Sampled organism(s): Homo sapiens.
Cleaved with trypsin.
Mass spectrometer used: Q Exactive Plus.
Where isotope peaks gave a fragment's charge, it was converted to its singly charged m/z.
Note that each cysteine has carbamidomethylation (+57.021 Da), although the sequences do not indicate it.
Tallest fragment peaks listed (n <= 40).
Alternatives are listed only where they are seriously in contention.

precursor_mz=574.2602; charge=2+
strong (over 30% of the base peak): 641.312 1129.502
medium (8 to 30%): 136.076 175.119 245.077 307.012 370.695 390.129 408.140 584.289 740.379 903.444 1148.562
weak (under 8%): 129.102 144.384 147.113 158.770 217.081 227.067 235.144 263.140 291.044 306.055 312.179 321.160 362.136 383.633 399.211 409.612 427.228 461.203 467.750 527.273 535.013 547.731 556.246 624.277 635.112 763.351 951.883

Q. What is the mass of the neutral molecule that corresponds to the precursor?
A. From (m/z − 1.00728) × 2 we get 1146.506 Da.

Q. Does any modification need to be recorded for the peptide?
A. Negative.

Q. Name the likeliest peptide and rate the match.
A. EDYVGGQSHR (near certain, 99%)

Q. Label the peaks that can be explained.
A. 175.119 -> y1 +R; 312.179 -> y2 +H; 399.211 -> y3 +S; 527.273 -> y4 +Q; 584.289 -> y5 +G; 641.312 -> y6 +G; 321.160 -> y6++; 740.379 -> y7 +V; 370.695 -> y7++; 903.444 -> y8 +Y; 245.077 -> b2 +ED; 408.140 -> b3 +Y; 227.067 -> b2-H2O; 390.129 -> b3-H2O; 217.081 -> a2; 235.144 -> int YV-CO; 263.140 -> int YV; 136.076 -> imm Y

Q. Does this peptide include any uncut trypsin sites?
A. It has none.

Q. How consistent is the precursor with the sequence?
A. By calculation the m/z is 574.2600, which means an error of +0.4 ppm.